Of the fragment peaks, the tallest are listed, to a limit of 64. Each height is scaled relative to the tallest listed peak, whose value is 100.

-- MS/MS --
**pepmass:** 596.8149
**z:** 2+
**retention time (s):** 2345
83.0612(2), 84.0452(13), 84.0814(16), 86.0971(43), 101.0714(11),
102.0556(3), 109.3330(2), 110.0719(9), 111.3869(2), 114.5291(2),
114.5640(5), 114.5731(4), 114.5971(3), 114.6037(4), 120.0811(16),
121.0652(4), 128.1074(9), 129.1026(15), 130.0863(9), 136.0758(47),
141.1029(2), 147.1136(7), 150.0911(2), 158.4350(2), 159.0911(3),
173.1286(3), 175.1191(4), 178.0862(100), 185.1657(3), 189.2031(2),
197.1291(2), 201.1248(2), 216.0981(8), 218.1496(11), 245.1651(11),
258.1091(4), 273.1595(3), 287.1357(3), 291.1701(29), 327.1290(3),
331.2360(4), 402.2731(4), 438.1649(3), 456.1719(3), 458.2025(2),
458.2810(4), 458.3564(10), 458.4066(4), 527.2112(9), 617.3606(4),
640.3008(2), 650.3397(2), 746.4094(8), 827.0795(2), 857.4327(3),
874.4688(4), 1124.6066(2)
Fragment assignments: y1 +K (147.1136), y2 +A (218.1496), y3 +L (331.2360), y4 +A (402.2731), y6 +SQ (617.3606), y7 +E (746.4094), y8 +Q (874.4688), y1-H2O (129.1026), y1-NH3 (130.0863), y2-NH3 (201.1248), y8-NH3 (857.4327), a1 (178.0862), a2 (291.1701), int SQ (216.0981), int QE (258.1091), int SQA (287.1357), imm E-H2O (84.0452), imm K-NH3 (84.0814), imm L/I (86.0971), imm Q (101.0714), imm E (102.0556), imm Y (136.0758)
Match: (+42.01)-YIQESQALAK - 0.99
Elemental formula: C53H85N13O18; Calculated monoisotopic mass: 1191.6136 Da; Precursor error: +1.4 ppm; Intensity explained: 70%; Protein match: Alpha-fetoprotein (AFP, P02771); Residues: 404-413; Neutral mass: 1191.615 Da

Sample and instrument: The sample was prepared from Homo sapiens. Sample conditions: health: Merkel cell carcinoma; material: extracellular vesicles (exosomes) from cell culture; strain: MCC26. The peptides come from proteins digested with trypsin. The experiment used HCD for fragmentation.